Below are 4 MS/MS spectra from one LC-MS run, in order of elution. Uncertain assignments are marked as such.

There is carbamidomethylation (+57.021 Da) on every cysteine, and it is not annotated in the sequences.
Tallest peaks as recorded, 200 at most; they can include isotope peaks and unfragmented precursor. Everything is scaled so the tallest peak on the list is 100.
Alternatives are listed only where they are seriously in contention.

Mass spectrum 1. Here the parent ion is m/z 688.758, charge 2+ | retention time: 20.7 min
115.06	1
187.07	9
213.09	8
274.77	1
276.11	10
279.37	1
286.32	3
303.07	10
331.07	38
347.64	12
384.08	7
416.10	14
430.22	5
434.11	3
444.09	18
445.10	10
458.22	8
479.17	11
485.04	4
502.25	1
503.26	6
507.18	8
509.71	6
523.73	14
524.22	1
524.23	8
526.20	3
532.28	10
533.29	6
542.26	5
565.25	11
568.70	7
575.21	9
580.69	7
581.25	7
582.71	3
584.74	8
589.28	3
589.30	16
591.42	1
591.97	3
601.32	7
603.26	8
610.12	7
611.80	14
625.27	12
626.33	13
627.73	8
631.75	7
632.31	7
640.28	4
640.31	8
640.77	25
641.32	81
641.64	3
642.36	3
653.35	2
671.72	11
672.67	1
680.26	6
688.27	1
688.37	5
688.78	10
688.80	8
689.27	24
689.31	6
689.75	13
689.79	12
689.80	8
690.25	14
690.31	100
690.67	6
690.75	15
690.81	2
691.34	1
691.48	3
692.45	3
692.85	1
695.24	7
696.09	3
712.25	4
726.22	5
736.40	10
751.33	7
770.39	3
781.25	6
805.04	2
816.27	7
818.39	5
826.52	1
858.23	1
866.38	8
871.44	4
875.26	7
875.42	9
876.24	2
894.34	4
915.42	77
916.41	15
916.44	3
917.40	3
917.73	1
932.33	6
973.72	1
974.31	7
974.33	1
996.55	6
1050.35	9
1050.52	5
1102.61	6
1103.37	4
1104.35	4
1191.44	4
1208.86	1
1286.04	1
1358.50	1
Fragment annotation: 589.30 is y5; 915.42 is y8 +PDN; 523.73 is y9++ +M; 331.07 is b2 +Y[+79.9663]S; 875.26 is b7; 858.23 is b7-NH3; 434.11 is a3; 524.23 is y9++ M+1
ID: Y[+79.9663]SMPDNSPETR (confidence 65%); YS[+79.9663]MPDNSPETR (confidence 25%)
The doubt is over which residue is modified.

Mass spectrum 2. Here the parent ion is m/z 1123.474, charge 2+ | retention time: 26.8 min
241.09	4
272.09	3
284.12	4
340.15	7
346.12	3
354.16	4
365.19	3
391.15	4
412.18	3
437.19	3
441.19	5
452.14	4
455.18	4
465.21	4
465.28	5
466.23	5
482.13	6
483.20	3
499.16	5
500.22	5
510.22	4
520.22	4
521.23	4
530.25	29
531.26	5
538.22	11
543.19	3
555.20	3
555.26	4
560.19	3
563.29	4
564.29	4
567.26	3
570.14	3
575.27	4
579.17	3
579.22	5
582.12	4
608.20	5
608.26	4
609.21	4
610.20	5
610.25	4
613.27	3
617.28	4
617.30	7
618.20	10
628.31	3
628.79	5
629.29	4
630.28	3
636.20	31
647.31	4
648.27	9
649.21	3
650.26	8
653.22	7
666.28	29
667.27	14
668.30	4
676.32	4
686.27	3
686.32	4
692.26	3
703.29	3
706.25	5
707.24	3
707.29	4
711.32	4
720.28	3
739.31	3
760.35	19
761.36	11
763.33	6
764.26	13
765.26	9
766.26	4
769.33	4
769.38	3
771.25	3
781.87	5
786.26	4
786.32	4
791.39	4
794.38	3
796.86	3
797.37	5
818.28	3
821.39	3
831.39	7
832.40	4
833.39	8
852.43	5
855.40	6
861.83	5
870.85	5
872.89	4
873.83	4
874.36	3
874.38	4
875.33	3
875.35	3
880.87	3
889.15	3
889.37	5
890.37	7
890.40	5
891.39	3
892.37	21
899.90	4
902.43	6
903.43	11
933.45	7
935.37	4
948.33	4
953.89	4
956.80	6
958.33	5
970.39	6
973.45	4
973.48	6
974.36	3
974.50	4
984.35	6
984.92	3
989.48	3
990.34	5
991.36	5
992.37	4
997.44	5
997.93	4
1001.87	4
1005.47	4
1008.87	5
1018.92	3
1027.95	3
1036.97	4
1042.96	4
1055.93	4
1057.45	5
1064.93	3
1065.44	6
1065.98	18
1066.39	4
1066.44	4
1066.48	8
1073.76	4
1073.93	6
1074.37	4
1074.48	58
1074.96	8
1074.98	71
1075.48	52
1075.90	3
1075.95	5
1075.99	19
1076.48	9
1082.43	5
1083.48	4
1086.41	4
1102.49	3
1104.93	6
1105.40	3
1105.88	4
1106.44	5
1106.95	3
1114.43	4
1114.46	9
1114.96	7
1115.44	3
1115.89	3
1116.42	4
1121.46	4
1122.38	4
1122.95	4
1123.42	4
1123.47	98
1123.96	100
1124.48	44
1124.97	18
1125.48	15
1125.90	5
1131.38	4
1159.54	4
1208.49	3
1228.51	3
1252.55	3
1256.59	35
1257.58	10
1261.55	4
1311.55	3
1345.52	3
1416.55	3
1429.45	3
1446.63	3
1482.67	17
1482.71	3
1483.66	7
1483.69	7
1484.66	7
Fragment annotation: 575.27 is y5; 760.35 is y8 +GGA; 831.39 is y9 +A; 902.43 is y10 +A; 973.48 is y11 +A; 1102.49 is y12 +E; 1159.54 is y13 +G; 1256.59 is y14 +P; 628.79 is y14++; 1482.67 is y16 +PE; 636.20 is b7; 764.26 is b8 +Q; 990.34 is b10 +PE; 628.31 is y6-H2O; 686.32 is y7-NH3; 796.86 is y17-H2O++; 797.37 is y17-NH3++; 890.40 is y19-NH3++; 997.44 is y22-H3PO4++; 538.22 is b7-H3PO4; 618.20 is b7-H2O; 666.28 is b8-H3PO4; 763.33 is b9-H3PO4; 892.37 is b10-H3PO4; 608.20 is a7; 1074.48 is precursor-H3PO4++; 1114.46 is precursor-H2O++; 1123.47 is precursor++; 284.12 is internal-EPG; 412.18 is internal-GEQP; 482.13 is internal-S[+79.9663]GEQ; 609.21 is a7 M+1; 629.29 is y14++ M+1; 761.36 is y8 M+1; 765.26 is b8 M+1; 766.26 is b8 M+2; 832.40 is y9 M+1; 997.93 is y22-H3PO4++ M+1; 1074.98 is precursor-H3PO4++ M+1; 1075.48 is precursor-H3PO4++ M+2; 1114.96 is precursor-H2O++ M+1; 1123.96 is precursor++ M+1; 1124.48 is precursor++ M+2; 1124.97 is precursor++ M+3; 1257.58 is y14 M+1; 1483.69 is y16 M+1
ID: GPGAS[+79.9663]GEQPEPGEAAAGGAAEEAR (confidence 90%)

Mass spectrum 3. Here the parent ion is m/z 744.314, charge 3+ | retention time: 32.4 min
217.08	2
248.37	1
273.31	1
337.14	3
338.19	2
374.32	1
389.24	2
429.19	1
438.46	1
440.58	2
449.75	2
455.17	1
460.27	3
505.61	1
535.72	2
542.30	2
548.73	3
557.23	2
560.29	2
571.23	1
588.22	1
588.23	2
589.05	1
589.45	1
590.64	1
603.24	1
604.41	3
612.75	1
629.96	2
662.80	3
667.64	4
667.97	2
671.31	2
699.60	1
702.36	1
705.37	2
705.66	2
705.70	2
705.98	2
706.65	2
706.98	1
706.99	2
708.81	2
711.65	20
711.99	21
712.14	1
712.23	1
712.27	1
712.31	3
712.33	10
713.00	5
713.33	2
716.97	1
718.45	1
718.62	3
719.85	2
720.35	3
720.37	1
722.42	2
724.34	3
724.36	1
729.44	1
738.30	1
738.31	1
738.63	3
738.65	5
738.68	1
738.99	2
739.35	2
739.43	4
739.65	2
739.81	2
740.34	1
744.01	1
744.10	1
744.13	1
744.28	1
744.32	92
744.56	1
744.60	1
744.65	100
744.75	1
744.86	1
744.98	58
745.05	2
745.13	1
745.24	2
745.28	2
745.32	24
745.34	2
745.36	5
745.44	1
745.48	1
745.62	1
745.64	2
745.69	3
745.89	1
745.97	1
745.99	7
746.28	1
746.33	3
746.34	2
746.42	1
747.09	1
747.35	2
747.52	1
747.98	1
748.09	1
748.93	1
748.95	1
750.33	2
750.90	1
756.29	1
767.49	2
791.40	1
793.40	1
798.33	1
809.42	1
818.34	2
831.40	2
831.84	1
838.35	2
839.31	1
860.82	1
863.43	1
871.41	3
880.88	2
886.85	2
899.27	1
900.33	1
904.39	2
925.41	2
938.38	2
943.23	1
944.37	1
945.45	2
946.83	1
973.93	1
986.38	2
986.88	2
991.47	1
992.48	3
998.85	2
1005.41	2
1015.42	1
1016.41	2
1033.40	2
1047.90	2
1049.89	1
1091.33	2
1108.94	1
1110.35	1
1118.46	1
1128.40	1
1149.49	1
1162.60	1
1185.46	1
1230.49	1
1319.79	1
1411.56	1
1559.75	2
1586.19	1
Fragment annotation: 389.24 is y3 +EIK; 460.27 is y4 +A; 720.35 is y6 +ME; 791.40 is y7 +A; 991.47 is y9 +EA; 560.29 is y10++ +K; 705.98 is y18+++; 588.22 is b5; 756.29 is b13++; 986.38 is b17++; 702.36 is y6-H2O; 798.33 is b7-H2O; 712.27 is b12-NH3++; 711.65 is precursor-H3PO4+++; 738.31 is precursor-H2O+++; 738.65 is precursor-NH3+++; 744.32 is precursor+++; 711.99 is precursor-H3PO4+++ M+1; 738.99 is precursor-NH3+++ M+1; 744.65 is precursor+++ M+1; 744.98 is precursor+++ M+2; 986.88 is b17++ M+1
ID: DDNKDIDS[+79.9663]EKEAAMEAEIK (confidence 90%)

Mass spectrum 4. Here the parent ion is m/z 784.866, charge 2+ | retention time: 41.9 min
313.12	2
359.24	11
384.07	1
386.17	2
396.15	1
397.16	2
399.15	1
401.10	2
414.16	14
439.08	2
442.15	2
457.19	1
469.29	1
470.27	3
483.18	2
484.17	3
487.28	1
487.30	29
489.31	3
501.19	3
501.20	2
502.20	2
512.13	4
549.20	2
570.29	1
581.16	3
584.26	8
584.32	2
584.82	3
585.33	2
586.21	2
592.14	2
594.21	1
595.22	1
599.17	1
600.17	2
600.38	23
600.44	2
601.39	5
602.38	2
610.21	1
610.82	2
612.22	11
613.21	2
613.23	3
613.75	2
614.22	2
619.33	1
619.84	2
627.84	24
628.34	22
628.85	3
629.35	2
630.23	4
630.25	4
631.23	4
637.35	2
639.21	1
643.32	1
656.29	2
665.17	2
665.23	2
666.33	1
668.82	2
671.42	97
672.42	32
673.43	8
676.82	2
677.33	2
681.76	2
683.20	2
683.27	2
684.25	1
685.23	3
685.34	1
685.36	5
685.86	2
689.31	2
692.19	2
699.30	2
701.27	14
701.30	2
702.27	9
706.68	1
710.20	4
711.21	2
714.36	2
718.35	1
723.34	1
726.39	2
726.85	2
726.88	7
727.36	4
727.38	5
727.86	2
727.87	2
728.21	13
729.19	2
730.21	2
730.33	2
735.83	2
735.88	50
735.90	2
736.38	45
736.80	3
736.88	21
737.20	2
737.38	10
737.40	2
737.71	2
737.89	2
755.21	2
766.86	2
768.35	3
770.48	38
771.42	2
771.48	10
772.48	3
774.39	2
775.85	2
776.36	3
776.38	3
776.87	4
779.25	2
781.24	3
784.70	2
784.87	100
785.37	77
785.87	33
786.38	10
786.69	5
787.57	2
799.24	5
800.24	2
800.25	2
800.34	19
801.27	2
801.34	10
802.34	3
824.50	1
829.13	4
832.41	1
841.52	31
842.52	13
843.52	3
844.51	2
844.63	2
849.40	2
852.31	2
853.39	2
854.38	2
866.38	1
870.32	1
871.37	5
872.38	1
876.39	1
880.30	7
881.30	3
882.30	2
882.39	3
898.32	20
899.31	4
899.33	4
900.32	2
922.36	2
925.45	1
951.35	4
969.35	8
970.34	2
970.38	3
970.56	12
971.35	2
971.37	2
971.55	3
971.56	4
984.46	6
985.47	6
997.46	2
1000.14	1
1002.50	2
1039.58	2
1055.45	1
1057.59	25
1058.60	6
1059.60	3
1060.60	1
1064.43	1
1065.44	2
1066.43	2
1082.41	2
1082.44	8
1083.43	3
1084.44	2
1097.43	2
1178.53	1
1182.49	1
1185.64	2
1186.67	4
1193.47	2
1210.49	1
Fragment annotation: 359.24 is y3 +AIR; 487.30 is y4 +Q; 600.38 is y5 +I; 671.42 is y6 +A; 770.48 is y7 +V; 841.52 is y8 +A; 970.56 is y9 +E; 1057.59 is y10 +S; 1185.64 is y11 +Q; 676.82 is y12++ +S[+79.9663]; 384.07 is b3 +TDS[+79.9663]; 512.13 is b4 +Q; 599.17 is b5 +S; 728.21 is b6 +E; 799.24 is b7 +A; 898.32 is b8 +V; 969.35 is b9 +A; 1082.44 is b10 +I; 1210.49 is b11 +Q; 470.27 is y4-NH3; 824.50 is y8-NH3; 1039.58 is y10-H2O; 584.32 is y11-H2O++; 584.82 is y11-NH3++; 627.84 is y12-H3PO4++; 685.36 is y13-H3PO4++; 414.16 is b4-H3PO4; 501.20 is b5-H3PO4; 581.16 is b5-H2O; 630.23 is b6-H3PO4; 710.20 is b6-H2O; 701.27 is b7-H3PO4; 781.24 is b7-H2O; 800.34 is b8-H3PO4; 880.30 is b8-H2O; 871.37 is b9-H3PO4; 951.35 is b9-H2O; 984.46 is b10-H3PO4; 1064.43 is b10-H2O; 1193.47 is b11-NH3; 870.32 is a8; 1182.49 is a11; 735.88 is precursor-H3PO4++; 775.85 is precursor-H2O++; 776.36 is precursor-NH3++; 784.87 is precursor++; 601.39 is y5 M+1; 628.34 is y12-H3PO4++ M+1; 628.85 is y12-H3PO4++ M+2; 629.35 is y12-H3PO4++ M+3; 672.42 is y6 M+1; 673.43 is y6 M+2; 685.86 is y13-H3PO4++ M+1; 702.27 is b7-H3PO4 M+1; 711.21 is b6-H2O M+1; 736.38 is precursor-H3PO4++ M+1; 736.88 is precursor-H3PO4++ M+2; 737.38 is precursor-H3PO4++ M+3; 771.48 is y7 M+1; 772.48 is y7 M+2; 776.87 is precursor-NH3++ M+1; 785.37 is precursor++ M+1; 785.87 is precursor++ M+2; 786.38 is precursor++ M+3; 800.24 is b7 M+1; 801.34 is b8-H3PO4 M+1; 802.34 is b8-H3PO4 M+2; 842.52 is y8 M+1; 843.52 is y8 M+2; 872.38 is b9-H3PO4 M+1; 881.30 is b8-H2O M+1; 882.30 is b8-H2O M+2; 970.34 is b9 M+1; 971.35 is b9 M+2; 1058.60 is y10 M+1; 1059.60 is y10 M+2; 1060.60 is y10 M+3
ID: TDS[+79.9663]QSEAVAIQAIR (confidence 95%)

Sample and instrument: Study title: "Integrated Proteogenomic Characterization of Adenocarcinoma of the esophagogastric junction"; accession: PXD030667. The analysed material came from Homo sapiens. Enzyme used for proteolysis: trypsin. Note that the instrument was autoflex.